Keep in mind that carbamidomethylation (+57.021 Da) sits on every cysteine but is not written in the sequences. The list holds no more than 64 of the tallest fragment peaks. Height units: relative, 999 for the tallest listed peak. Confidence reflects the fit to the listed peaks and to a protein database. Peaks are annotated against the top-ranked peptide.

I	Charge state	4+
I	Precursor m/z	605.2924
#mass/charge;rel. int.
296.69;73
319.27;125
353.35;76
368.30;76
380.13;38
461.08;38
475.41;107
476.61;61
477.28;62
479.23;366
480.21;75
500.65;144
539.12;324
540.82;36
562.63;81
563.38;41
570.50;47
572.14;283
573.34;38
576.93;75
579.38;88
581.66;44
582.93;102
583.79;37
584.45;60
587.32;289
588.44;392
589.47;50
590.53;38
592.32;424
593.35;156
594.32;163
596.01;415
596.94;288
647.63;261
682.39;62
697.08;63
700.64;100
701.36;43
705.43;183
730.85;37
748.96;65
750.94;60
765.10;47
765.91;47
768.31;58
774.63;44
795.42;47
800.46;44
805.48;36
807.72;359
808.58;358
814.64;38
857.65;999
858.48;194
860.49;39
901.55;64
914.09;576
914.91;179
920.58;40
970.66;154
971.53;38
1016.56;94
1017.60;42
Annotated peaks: 319.27 (y3), 479.23 (y4), 592.32 (y5), 296.69 (y5++), 705.43 (y6), 920.58 (b9), 807.72 (b15++), 539.12 (b15+++), 857.65 (b16++), 572.14 (b16+++), 914.09 (b17++), 970.66 (b18++), 647.63 (b18+++), 700.64 (b19+++), 901.55 (y8-H2O), 500.65 (b14+++ or y13+++), 480.21 (y4 M+1), 593.35 (y5 M+1)
Best hit: PGETVVHEAHEQNADVILCGSR (0.99)
Mods: only the fixed ones | Molecular formula: C100H160N32O36S | Calculated mass: 2417.1394 Da | Error: +0.5 ppm | Bonds covered: 6 of 21

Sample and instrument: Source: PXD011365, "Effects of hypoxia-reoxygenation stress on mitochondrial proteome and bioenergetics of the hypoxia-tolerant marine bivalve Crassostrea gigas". organism=Magallana gigas. Sample conditions: material: gill mitochondria; extract: phosphoprotein-enriched mitochondrial proteins. Digestion enzyme: trypsin. Fragment tolerance: 0.5 m/z.